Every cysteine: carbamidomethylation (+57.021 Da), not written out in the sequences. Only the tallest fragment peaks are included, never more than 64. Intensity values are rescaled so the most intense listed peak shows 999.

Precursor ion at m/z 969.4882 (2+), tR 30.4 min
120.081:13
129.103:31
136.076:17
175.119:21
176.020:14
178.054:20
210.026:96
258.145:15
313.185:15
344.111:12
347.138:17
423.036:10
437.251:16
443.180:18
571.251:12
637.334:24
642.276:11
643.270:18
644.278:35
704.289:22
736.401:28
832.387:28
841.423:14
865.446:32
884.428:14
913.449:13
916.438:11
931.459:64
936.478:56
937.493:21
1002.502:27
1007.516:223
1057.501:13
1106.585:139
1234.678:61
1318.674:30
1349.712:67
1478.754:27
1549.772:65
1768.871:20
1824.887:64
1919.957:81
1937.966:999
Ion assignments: 175.119 -> y1; 437.251 -> y3; 637.334 -> y5; 736.401 -> y6; 865.446 -> y7; 936.478 -> y8; 1007.516 -> y9; 1106.585 -> y10; 1234.678 -> y11; 1349.712 -> y12; 1478.754 -> y13; 1549.772 -> y14; 884.428 -> y16^2; 1824.887 -> y17; 258.145 -> b3; 704.289 -> b7; 832.387 -> b8; 931.459 -> b9; 1002.502 -> b10; 571.251 -> b6-H2O; 913.449 -> b9-H2O; 1937.966 -> p; 347.138 -> internal GSMA; 136.076 -> imm Y
Possible identities:
#1 IGSMAEDKVAAEVAEYVR: 0.99
Modified residues: none
Monoisotopic mass: 1936.9564 Da
Share of listed intensity explained: 81%
Backbone bonds with an ion: 15 of 17
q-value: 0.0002
Source protein: Methyltransferase (ACA1_237870, L8GKC5)
Residues: 11-28
Order taken from the database: A14-E15, Y16-V17

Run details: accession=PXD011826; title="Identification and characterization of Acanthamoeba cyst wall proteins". In terms of species, the sample is from Acanthamoeba castellanii str. Neff. Sample details: strain: Neff; material: purified mature cyst walls. Digestion of the proteins employed trypsin.